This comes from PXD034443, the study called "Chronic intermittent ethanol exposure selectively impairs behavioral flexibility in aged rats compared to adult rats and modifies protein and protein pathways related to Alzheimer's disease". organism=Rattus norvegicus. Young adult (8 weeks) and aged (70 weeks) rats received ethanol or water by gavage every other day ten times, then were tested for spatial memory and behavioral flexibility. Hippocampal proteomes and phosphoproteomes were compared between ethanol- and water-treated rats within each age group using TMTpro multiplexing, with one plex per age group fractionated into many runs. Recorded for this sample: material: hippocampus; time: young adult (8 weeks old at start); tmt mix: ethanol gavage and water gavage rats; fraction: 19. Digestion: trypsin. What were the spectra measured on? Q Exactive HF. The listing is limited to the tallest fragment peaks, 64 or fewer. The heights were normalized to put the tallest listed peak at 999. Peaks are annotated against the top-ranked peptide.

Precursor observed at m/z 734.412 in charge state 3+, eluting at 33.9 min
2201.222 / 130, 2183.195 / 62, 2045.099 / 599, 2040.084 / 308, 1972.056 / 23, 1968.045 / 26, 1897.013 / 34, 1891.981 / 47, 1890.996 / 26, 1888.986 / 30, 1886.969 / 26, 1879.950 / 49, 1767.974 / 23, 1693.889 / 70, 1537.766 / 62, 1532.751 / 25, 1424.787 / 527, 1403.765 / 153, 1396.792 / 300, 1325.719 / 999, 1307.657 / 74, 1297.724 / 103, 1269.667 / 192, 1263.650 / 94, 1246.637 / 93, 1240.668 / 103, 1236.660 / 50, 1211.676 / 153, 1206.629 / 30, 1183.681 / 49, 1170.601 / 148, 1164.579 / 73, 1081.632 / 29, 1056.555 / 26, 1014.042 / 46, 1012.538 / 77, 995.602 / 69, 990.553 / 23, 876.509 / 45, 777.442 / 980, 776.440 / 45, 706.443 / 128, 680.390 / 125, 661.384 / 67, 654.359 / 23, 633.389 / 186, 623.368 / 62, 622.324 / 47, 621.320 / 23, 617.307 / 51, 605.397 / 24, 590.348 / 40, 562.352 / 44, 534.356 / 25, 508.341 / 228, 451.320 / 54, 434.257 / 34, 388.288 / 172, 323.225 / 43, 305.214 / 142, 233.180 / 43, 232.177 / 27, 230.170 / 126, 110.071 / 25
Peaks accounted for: y1 +K(tmtpro) = 451.32 | y2 +G = 508.34 | y3 +D = 623.37 | y4 +G = 680.39 | y5 +P = 777.44 | y6 +V = 876.51 | y7 +N = 990.55 | y9 +SE = 1206.63 | y11 +K(tmtpro)E = 1767.97 | b1 +(tmtpro)-E = 434.26 | b3 +K(tmtpro)E = 995.60 | b5 +SE = 1211.68 | b6 +N = 1325.72 | b7 +V = 1424.79 | b10 +PGD = 1693.89 | b6-H2O++ = 654.36 | a5 = 1183.68 | a6 = 1297.72 | a7 = 1396.79 | p = 2201.22 | int. K(tmtpro)E-CO = 534.36 | int. K(tmtpro)E = 562.35 | intact tag = 305.21
Putative IDs:
  (tmtpro)-EK(tmtpro)ESENVPGDGK(tmtpro) (0.99)
Theoretical neutral mass: 2200.2157 Da | Explained intensity: 55% | Precursor neutral mass: 2200.214 Da